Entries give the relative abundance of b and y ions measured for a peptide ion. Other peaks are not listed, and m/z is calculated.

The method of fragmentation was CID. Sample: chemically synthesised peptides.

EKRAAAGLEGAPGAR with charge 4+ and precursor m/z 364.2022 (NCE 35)
129.576=0.003 [b2^2],138.753=0.001 [b3^3],152.092=0.001 [y3^2],162.433=0.001 [b4^3],175.119=0.006 [y1],
200.619=1.000 [y4^2],236.137=0.006 [y5^2],243.145=0.001 [b4^2],246.156=0.011 [y2],258.145=0.002 [b2],
264.648=0.010 [y6^2],266.492=0.001 [b8^3],303.178=0.115 [y3],309.507=0.017 [b9^3],328.514=0.080 [b10^3],
329.169=0.080 [y7^2],352.193=0.746 [b11^3],384.544=0.011 [b12^3],385.711=0.005 [y8^2],399.235=0.023 [b8^2],
399.555=0.023 [y13^3],400.230=0.655 [y4],403.551=0.007 [b13^3],414.246=0.001 [b3],427.230=0.002 [b14^3],
449.741=0.001 [y10^2],463.756=0.046 [b9^2],471.267=0.003 [y5],485.259=0.009 [y11^2],485.283=0.009 [b4],
492.267=0.635 [b10^2],520.778=0.001 [y12^2],527.786=0.581 [b11^2],528.289=0.587 [y6],556.320=0.001 [b5],
627.357=0.001 [b6],684.379=0.001 [b7],797.463=0.001 [b8]

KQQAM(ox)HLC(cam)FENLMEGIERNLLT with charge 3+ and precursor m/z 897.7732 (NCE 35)
257.161=0.001 [b2],302.150=0.001 [b5^2],308.692=0.001 [y5^2],346.234=0.005 [y3],370.679=0.004 [b6^2],
373.214=0.003 [y6^2],385.219=0.005 [b3],427.221=0.016 [b7^2],429.756=0.001 [y7^2],456.257=0.008 [b4],
458.267=0.009 [y8^2],460.277=0.008 [y4],507.236=0.021 [b8^2],522.788=0.004 [y9^2],588.308=0.005 [y10^2],
603.292=0.017 [b5],616.378=0.057 [y5],645.292=0.049 [b10^2],702.313=0.088 [b11^2],740.351=0.041 [b6],
745.420=0.258 [y6],758.855=0.329 [b12^2],766.393=0.020 [y13^2],824.376=0.317 [b13^2],853.435=0.207 [b7],
858.504=1.000 [y7],888.897=0.180 [b14^2],915.526=0.164 [y8],917.408=0.098 [b15^2],973.950=0.192 [b16^2],
976.484=0.024 [y16^2],1013.466=0.036 [b8],1038.471=0.047 [b17^2],1044.568=0.131 [y9],1116.522=0.139 [b18^2],
1118.532=0.061 [y18^2],1160.534=0.015 [b9],1173.543=0.220 [b19^2],1175.609=0.123 [y10],1230.085=0.593 [b20^2],
1282.109=0.038 [y21^2],1289.577=0.027 [b10],1402.736=0.011 [y12],1403.620=0.012 [b11],1516.703=0.004 [b12],
1531.778=0.004 [y13],1647.744=0.002 [b13],1678.847=0.002 [y14],1833.808=0.001 [b15],1838.878=0.003 [y15],
1951.962=0.001 [y16]

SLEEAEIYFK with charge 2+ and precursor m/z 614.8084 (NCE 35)
201.123=0.181 [b2],294.181=0.147 [y2],330.166=0.122 [b3],385.708=0.009 [y6^2],450.229=0.004 [y7^2],
457.245=0.438 [y3],459.209=0.137 [b4],514.750=0.288 [y8^2],530.246=0.134 [b5],570.329=0.339 [y4],
571.292=0.119 [y9^2],659.288=0.124 [b6],699.371=0.311 [y5],770.408=0.367 [y6],772.372=0.203 [b7],
899.451=0.500 [y7],935.436=0.167 [b8],1028.494=1.000 [y8],1082.504=0.116 [b9],1141.578=0.001 [y9]

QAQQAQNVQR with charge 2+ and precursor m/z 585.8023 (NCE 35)
175.119=0.167 [y1],200.103=0.198 [b2],303.178=0.752 [y2],328.162=0.280 [b3],358.196=0.050 [y6^2],
402.246=0.442 [y3],422.225=0.082 [y7^2],456.220=0.140 [b4],516.289=0.862 [y4],521.773=0.546 [y9^2],
527.257=0.491 [b5],644.347=0.799 [y5],655.316=0.167 [b6],715.385=1.000 [y6],843.443=0.514 [y7],
868.427=0.144 [b8],971.502=0.239 [y8],996.486=0.215 [b9]

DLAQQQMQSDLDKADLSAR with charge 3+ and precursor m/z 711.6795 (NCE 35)
229.118=0.123 [b2],300.155=0.122 [b3],333.188=0.044 [y3],380.719=0.030 [y7^2],428.214=0.089 [b4],
438.233=0.052 [y8^2],446.272=0.153 [y4],494.775=0.037 [y9^2],552.288=0.023 [y10^2],556.273=0.184 [b5],
561.299=0.112 [y5],595.804=0.290 [y11^2],632.336=0.082 [y6],659.833=0.201 [y12^2],684.331=0.118 [b6],
725.354=0.390 [y13^2],760.431=0.020 [y7],786.870=0.062 [b14^2],789.383=0.628 [y14^2],815.372=0.059 [b7],
853.412=1.000 [y15^2],875.458=0.013 [y8],900.925=0.411 [b16^2],917.442=0.592 [y16^2],943.430=0.050 [b8],
944.441=0.103 [b17^2],952.960=0.960 [y17^2],979.960=0.023 [b18^2],988.542=0.018 [y9],1030.462=0.014 [b9],
1145.489=0.014 [b10],1190.601=0.006 [y11],1258.573=0.020 [b11],1373.600=0.030 [b12]

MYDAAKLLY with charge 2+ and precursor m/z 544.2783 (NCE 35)
182.081=0.237 [y1],268.676=0.002 [y4^2],295.111=0.333 [b2],295.165=0.333 [y2],304.194=0.001 [y5^2],
339.713=0.001 [y6^2],340.657=0.001 [b6^2],397.199=0.012 [b7^2],397.226=0.012 [y7^2],408.249=0.025 [y3],
410.138=0.169 [b3],453.741=0.120 [b8^2],478.758=0.035 [y8^2],481.175=0.095 [b4],536.344=0.124 [y4],
552.212=0.063 [b5],607.381=0.202 [y5],678.419=0.193 [y6],680.307=0.045 [b6],793.391=1.000 [b7],
793.445=1.000 [y7],906.475=0.752 [b8],956.509=0.133 [y8]

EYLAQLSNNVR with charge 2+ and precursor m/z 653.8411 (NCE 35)
274.187=0.069 [y2],293.113=0.103 [b2],295.156=0.001 [y5^2],388.230=0.346 [y3],406.197=0.129 [b3],
415.728=0.029 [y7^2],451.246=0.040 [y8^2],477.234=0.112 [b4],502.273=0.244 [y4],507.788=0.149 [y9^2],
589.305=1.000 [y5],589.320=1.000 [y10^2],605.293=0.158 [b5],702.389=0.692 [y6],718.377=0.323 [b6],
805.409=0.121 [b7],830.448=0.538 [y7],901.485=0.352 [y8],919.452=0.022 [b8],1014.569=0.127 [y9],
1033.495=0.049 [b9],1132.563=0.110 [b10]

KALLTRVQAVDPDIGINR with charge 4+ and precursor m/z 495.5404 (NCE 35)
145.085=0.001 [y2^2],157.115=0.001 [b3^2],175.119=0.008 [y1],200.139=0.001 [b2],201.627=0.008 [y3^2],
228.490=0.001 [b6^3],230.137=0.014 [y4^2],264.181=0.001 [b5^2],286.679=0.055 [y5^2],289.162=0.077 [y2],
304.199=0.002 [b8^3],313.223=0.001 [b3],327.878=0.010 [b9^3],342.232=0.002 [b6^2],344.193=0.002 [y6^2],
360.901=0.002 [b10^3],391.766=0.003 [b7^2],392.719=0.026 [y7^2],399.243=0.007 [b11^3],402.246=0.096 [y3],
426.307=0.003 [b4],431.594=0.007 [b12^3],450.233=0.010 [y8^2],455.795=0.008 [b8^2],459.267=0.408 [y4],
469.937=0.069 [b13^3],491.314=0.001 [b9^2],499.767=0.003 [y9^2],507.631=0.173 [b14^3],535.285=0.006 [y10^2],
540.848=0.025 [b10^2],556.313=0.009 [y15^3],564.333=0.031 [b16^3],572.352=0.040 [y5],598.362=0.152 [b11^2],
599.315=0.026 [y11^2],602.348=0.007 [b17^3],617.686=0.020 [y17^3],646.888=0.018 [b12^2],648.849=0.004 [y12^2],
683.456=0.004 [b6],687.378=0.007 [y6],704.401=1.000 [b13^2],760.943=0.049 [b14^2],777.423=0.001 [y14^2],
782.525=0.004 [b7],784.431=0.003 [y7],789.454=0.050 [b15^2],890.507=0.001 [y16^2],899.458=0.001 [y8],
910.583=0.001 [b8],926.026=0.001 [y17^2],998.527=0.001 [y9],1069.564=0.001 [y10],1195.716=0.001 [b11]

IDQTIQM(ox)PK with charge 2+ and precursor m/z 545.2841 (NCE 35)
229.118=0.087 [b2],244.166=0.182 [y2],260.133=0.001 [y4^2],316.675=0.010 [y5^2],357.177=0.175 [b3],
367.199=0.002 [y6^2],391.201=0.341 [y3],431.229=0.584 [y7^2],458.225=0.178 [b4],488.742=0.139 [y8^2],
519.260=1.000 [y4],571.309=0.370 [b5],632.344=0.370 [y5],699.367=0.149 [b6],733.391=0.511 [y6],
846.403=0.147 [b7],861.450=0.163 [y7],943.455=0.009 [b8],976.477=0.079 [y8]

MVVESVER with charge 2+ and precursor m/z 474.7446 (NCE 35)
175.119=0.013 [y1],231.116=0.380 [b2],245.635=0.005 [y4^2],304.162=0.037 [y2],310.156=0.001 [y5^2],
330.185=0.109 [b3],359.690=0.075 [y6^2],403.230=0.029 [y3],409.224=0.008 [y7^2],459.227=0.077 [b4],
490.262=0.143 [y4],546.259=0.027 [b5],619.305=0.271 [y5],645.328=0.014 [b6],718.373=1.000 [y6],
774.370=0.012 [b7],817.441=0.071 [y7]

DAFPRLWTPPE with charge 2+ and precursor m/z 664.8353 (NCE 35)
187.071=0.001 [b2],245.113=0.148 [y2],334.140=0.034 [b3],342.166=0.748 [y3],431.193=0.002 [b4],
443.214=0.152 [y4],449.743=0.001 [y7^2],494.256=0.002 [b8^2],498.269=0.090 [y8^2],542.782=0.031 [b9^2],
571.803=0.113 [y9^2],587.294=0.013 [b5],591.309=0.062 [b10^2],607.322=0.007 [y10^2],629.293=0.013 [y5],
700.378=0.020 [b6],742.377=0.011 [y6],886.457=0.216 [b7],898.478=0.007 [y7],987.505=1.000 [b8],
995.531=0.188 [y8],1084.557=0.008 [b9],1142.599=0.004 [y9],1181.610=0.002 [b10]

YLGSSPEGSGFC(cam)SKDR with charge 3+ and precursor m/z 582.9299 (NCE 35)
175.119=0.002 [y1],253.140=0.001 [y4^2],277.155=0.074 [b2],290.146=0.001 [y2],333.155=0.001 [y5^2],
334.176=0.006 [b3],418.241=0.001 [y3],421.208=0.004 [b4],478.716=0.001 [y8^2],505.273=0.001 [y4],
507.227=0.005 [y9^2],508.240=0.007 [b5],571.748=0.008 [y10^2],605.293=0.001 [b6],620.275=0.061 [y11^2],
663.791=0.026 [y12^2],665.304=0.002 [y5],707.307=0.024 [y13^2],729.322=0.001 [b14^2],734.336=0.004 [b7],
735.818=1.000 [y14^2],786.835=0.005 [b15^2],792.360=0.043 [y15^2],812.372=0.001 [y6],869.393=0.002 [y7],
878.389=0.001 [b9],935.411=0.001 [b10],1013.447=0.001 [y9],1242.510=0.001 [b12],1457.637=0.001 [b14]